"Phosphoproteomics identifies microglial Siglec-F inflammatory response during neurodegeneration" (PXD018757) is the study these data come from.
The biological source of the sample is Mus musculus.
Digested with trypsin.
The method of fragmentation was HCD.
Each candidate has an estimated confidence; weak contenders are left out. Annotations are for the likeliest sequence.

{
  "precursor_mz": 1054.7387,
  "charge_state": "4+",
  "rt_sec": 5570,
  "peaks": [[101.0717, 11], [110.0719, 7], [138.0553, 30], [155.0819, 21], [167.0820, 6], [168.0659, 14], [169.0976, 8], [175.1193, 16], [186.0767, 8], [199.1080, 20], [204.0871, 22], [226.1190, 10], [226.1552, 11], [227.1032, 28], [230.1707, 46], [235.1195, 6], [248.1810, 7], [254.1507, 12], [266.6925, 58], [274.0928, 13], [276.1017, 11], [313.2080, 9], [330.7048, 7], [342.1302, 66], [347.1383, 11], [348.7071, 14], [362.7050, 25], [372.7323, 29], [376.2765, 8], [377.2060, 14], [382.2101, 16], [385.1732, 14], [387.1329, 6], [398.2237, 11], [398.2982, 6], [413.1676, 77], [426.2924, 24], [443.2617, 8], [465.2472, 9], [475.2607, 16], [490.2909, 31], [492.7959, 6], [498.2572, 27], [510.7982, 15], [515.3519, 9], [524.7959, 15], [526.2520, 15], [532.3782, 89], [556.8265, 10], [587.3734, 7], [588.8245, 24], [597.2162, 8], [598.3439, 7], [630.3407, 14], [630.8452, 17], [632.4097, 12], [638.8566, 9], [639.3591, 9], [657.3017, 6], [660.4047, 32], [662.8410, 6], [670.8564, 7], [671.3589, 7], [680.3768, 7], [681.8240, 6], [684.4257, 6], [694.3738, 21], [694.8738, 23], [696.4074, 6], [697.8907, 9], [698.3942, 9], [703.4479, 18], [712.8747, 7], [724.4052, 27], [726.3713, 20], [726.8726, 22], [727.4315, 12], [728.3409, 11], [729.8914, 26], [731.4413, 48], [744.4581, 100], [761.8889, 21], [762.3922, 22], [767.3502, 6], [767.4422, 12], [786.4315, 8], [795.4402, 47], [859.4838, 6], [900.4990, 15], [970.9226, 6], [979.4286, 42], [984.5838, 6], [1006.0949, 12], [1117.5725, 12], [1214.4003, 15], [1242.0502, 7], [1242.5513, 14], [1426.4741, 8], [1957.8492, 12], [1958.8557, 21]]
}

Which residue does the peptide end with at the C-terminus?
R = arginine.

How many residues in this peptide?
The peptide has 33 residues.

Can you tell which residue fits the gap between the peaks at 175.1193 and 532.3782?
That is a gap of 357.2589, so it matches lysine (K) with a TMT 6/10/11-plex tag (residue mass 357.2579).

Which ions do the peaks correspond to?
101.0717	imm(Q)
110.0719	imm(H)
175.1193	y1
226.1190	int. APG
230.1707	tag ion
254.1507	int. PGV
266.6925	y2(2+)
342.1302	int. PED
347.1383	int. M[Oxidation]QA
362.7050	b4(2+)
372.7323	y4(2+)
377.2060	b1
382.2101	int. PGVQ
398.2237	b5(2+)
413.1676	int. PEDA
426.2924	b2-CH4SO
475.2607	b7(2+)
490.2909	b2
515.3519	y2-NH3
524.7959	b8(2+)
526.2520	int. PEDAI
532.3782	y2
588.8245	b9(2+)
657.3017	int. PGVQM[Oxidation]Q
660.4047	b4-CH4SO
696.4074	a4
724.4052	b4
726.3713	b11(2+)
726.8726	b11(2+) isotope
727.4315	y4-NH3
731.4413	b5-CH4SO
744.4581	y4
761.8889	b12(2+)
762.3922	b12(2+) isotope
767.3502	y11(2+)
767.4422	a5
795.4402	b5
859.4838	y5
979.4286	y15-H3PO4(2+)
984.5838	b8-CH4SO
1117.5725	y7
1242.0502	y20-H3PO4(2+)
1242.5513	y20-H3PO4(2+) isotope
1957.8492	y15-H3PO4
1958.8557	y15-H3PO4 isotope

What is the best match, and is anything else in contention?
[TMT6plex]-M[Oxidation]LPHAPGVQM[Oxidation]QAIPEDAIPEES[Phospho]GDEDEEDPDK[TMT6plex]R
Match probability: 0.99
Alternatives: none

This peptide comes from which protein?
Histone deacetylase 1 (Hdac1, O09106), residues 372 to 404.

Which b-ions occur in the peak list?
b1, b2, b4, b5, b7, b8, b9, b11 and b12.

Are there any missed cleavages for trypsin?
Cleavage did not occur after K32; the total is 1.